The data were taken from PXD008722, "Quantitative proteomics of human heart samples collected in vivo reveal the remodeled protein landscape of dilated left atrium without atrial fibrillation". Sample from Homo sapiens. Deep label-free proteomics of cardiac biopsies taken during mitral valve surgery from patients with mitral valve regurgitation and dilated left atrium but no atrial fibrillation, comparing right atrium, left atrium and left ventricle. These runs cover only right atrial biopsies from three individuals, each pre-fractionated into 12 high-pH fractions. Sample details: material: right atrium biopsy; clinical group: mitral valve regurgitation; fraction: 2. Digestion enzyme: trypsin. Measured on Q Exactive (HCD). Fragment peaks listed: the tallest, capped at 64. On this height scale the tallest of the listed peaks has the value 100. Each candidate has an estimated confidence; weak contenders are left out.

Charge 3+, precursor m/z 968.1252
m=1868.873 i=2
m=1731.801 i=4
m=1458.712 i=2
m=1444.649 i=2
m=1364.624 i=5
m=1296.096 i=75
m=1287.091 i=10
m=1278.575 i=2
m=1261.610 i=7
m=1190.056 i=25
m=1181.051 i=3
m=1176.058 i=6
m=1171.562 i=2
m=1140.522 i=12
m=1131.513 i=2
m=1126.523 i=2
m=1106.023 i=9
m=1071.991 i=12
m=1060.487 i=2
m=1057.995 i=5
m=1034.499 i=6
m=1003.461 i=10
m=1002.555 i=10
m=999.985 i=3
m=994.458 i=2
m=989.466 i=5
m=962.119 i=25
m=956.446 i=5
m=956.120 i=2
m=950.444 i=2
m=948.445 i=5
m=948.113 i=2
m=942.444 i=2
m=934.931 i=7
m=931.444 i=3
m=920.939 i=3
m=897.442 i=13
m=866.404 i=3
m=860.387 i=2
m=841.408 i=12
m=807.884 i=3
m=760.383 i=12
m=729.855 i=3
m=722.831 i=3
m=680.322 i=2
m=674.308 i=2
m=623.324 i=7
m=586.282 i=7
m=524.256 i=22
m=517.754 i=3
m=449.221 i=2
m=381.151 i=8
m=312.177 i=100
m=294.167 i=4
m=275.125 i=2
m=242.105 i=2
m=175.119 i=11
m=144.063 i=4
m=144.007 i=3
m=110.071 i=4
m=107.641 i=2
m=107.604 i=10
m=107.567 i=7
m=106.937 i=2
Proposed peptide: HQDHRKEEVEAVSGEHHHHVPDHR 99%
Modified residues: none; Formula: C121H180N46O39; Mass error: +0.8 ppm; Intensity explained: 84%; Bonds covered: 15 of 23; Source protein: Sarcoplasmic reticulum histidine-rich calcium-binding protein (HRC, P23327)
Annotated peaks: [(110.071, "H immonium"), (175.119, "y1"), (275.125, "int HH"), (294.167, "y2-H2O"), (312.177, "y2"), (381.151, "b3"), (449.221, "y7²⁺"), (517.754, "y8²⁺"), (524.256, "y4"), (586.282, "y9²⁺"), (623.324, "y5"), (674.308, "b5"), (680.322, "b11²⁺"), (722.831, "y12²⁺"), (729.855, "b12²⁺"), (760.383, "y6"), (807.884, "y14²⁺"), (841.408, "y21³⁺"), (866.404, "b15²⁺"), (897.442, "y7"), (931.444, "b7"), (934.931, "b16²⁺"), (962.119, "precursor-H2O³⁺"), (994.458, "b17-H2O²⁺"), (1003.461, "b17²⁺"), (1034.499, "y8"), (1060.487, "b8"), (1071.991, "b18²⁺"), (1106.023, "y19-H2O²⁺"), (1131.513, "b19-H2O²⁺"), (1140.522, "b19²⁺"), (1171.562, "y9"), (1181.051, "b20-H2O²⁺"), (1190.056, "b20²⁺"), (1261.610, "y21²⁺"), (1287.091, "b22-H2O²⁺"), (1296.096, "b22²⁺"), (1364.624, "b23²⁺"), (1444.649, "y12"), (1458.712, "b12"), (1731.801, "b15"), (1868.873, "b16")]